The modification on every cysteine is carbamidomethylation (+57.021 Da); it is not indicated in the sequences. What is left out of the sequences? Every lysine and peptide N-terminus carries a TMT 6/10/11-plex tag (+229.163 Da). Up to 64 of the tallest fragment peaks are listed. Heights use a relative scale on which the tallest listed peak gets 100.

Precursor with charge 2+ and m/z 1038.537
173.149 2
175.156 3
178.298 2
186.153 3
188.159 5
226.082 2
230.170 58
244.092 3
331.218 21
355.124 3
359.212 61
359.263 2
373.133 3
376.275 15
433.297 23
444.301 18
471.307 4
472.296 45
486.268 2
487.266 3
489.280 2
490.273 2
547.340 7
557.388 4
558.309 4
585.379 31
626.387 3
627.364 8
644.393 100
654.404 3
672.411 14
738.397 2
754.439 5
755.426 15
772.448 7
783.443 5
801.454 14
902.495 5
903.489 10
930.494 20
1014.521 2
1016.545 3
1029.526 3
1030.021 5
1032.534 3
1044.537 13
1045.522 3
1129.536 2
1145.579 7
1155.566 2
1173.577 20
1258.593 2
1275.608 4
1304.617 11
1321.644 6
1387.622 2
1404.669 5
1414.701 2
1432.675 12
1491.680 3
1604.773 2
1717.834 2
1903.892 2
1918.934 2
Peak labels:
* 644.393 = y4
* 359.212 = b1
* 230.170 = whole tag
* 472.296 = b2
* 585.379 = b3
* 433.297 = y2
* 331.218 = a1
* 1173.577 = b8
* 930.494 = b6
* 444.301 = a2
* 376.275 = y1
* 755.426 = y5-NH3
* 801.454 = b5
* 672.411 = b4
* 1044.537 = b7
* 1432.675 = b10
* 1304.617 = b9
* 903.489 = y6
* 627.364 = y4-NH3
* 1145.579 = a8
* 547.340 = y3
* 772.448 = y5
* 1030.021 = precursor-NH3 2+
* 1404.669 = y10
* 783.443 = b5-H2O
* 902.495 = a6
* 557.388 = a3
* 1275.608 = y9
* 654.404 = b4-H2O
* 1491.680 = y11
* 1016.545 = a7
* 1029.526 = precursor-H2O 2+
* 355.124 = internal EEN-H2O
* 244.092 = internal EN
* 373.133 = internal EEN
* 1032.534 = y7
* 1387.622 = y10-NH3
* 1604.773 = y12
* 1014.521 = y7-H2O
* 1155.566 = b8-H2O
* 1129.536 = y8-NH3
* 1258.593 = y9-NH3
* 226.082 = internal EN-H2O
Best match: EILSEENEMQPNGK - very high
Modified residues: only the fixed ones
Chemical formula: C82[13C]8H148N20[15N]2O31S
Calculated monoisotopic mass: 2075.0611 Da
Bond coverage: 13 of 13
Precursor neutral mass: 2075.059 Da
Residues the ladder does not order: none

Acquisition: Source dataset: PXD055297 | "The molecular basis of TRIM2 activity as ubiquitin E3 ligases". The study's record names Homo sapiens and Mus musculus. Recorded for this sample: method: TMT isobaric labelling, high pH reversed-phase fractionation, nanoLC-MS/MS DDA; fraction: fraction 7. Digestion of the proteins employed trypsin. The experiment used HCD for fragmentation.